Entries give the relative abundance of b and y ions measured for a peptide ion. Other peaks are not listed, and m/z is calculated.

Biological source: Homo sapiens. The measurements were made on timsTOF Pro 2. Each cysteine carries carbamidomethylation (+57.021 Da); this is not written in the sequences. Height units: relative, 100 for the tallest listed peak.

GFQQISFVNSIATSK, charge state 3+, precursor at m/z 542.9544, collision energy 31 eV
(720.39;100) "y(7)"
(406.23;40) "y(4)"
(519.31;37) "y(5)"
(335.19;31) "y(3)"
(606.35;29) "y(6)"
(808.40;29) "b(7)"
(574.30;29) "b(5)"
(234.14;21) "y(2)"
(461.21;18) "b(4)"
(819.46;17) "y(8)"
(333.16;14) "b(3)"
(1166.64;14) "y(11)"
(661.33;13) "b(6)"
(1053.56;12) "y(10)"
(966.53;10) "y(9)"
(1108.54;8) "b(10)"
(907.47;4) "b(8)"

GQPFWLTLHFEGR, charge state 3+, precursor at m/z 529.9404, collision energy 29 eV
(579.81;100) "y(9)²⁺"
(645.31;94) "y(5)"
(859.44;93) "y(7)"
(701.87;74) "y(11)²⁺"
(758.39;53) "y(6)"
(972.53;48) "y(8)"
(508.25;47) "y(4)"
(379.70;36) "y(6)²⁺"
(1158.61;33) "y(9)"
(361.18;23) "y(3)"
(430.21;22) "b(4)"
(486.77;18) "y(8)²⁺"
(232.14;17) "y(2)"
(653.34;15) "y(10)²⁺"
(616.29;13) "b(5)"
(323.16;8) "y(5)²⁺"
(1305.67;5) "y(10)"
(430.22;1) "y(7)²⁺"

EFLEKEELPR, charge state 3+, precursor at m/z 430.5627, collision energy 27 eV
(643.34;100) "y(5)"
(385.26;76) "y(3)"
(450.74;58) "y(7)²⁺"
(580.82;52) "y(9)²⁺"
(507.28;40) "y(8)²⁺"
(900.48;39) "y(7)"
(514.30;37) "y(4)"
(272.17;35) "y(2)"
(771.44;32) "y(6)"
(277.12;25) "b(2)"
(647.34;21) "b(5)"

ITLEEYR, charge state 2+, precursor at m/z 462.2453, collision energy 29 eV
(338.18;100) "y(2)"
(467.22;55) "y(3)"
(709.35;48) "y(5)"
(596.27;47) "y(4)"
(810.40;47) "y(6)"
(215.14;6) "b(2)"

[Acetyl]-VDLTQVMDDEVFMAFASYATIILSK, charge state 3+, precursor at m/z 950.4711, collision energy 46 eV
(1213.68;100) "y(11)"
(471.24;85) "b(4)"
(674.44;59) "y(6)"
(698.37;54) "b(6)"
(1562.83;53) "y(14)"
(370.20;52) "b(3)"
(460.31;42) "y(4)"
(573.40;42) "y(5)"
(599.30;34) "b(5)"
(1240.61;27) "y(22)²⁺"
(745.48;15) "y(7)"

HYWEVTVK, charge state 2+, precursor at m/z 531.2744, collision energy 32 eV
(616.25;100) "b(4)"
(246.18;87) "y(2)"
(347.23;73) "y(3)"
(446.30;72) "y(4)"
(301.13;59) "b(2)"
(924.48;58) "y(7)"
(816.37;56) "b(6)"
(715.32;55) "b(5)"
(487.21;44) "b(3)"
(575.34;42) "y(5)"
(761.42;27) "y(6)"

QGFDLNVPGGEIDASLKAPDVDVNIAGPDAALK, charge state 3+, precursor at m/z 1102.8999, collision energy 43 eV
(1097.09;100) "y(22)²⁺"
(1114.52;92) "b(11)"
(747.89;84) "y(15)²⁺"
(1316.70;83) "y(27)²⁺"
(402.27;80) "y(4)"
(774.38;79) "b(7)"
(783.41;74) "y(16)²⁺"
(671.37;70) "y(7)"
(1068.60;68) "y(11)"
(969.54;8) "y(10)"
(1267.16;8) "y(26)²⁺"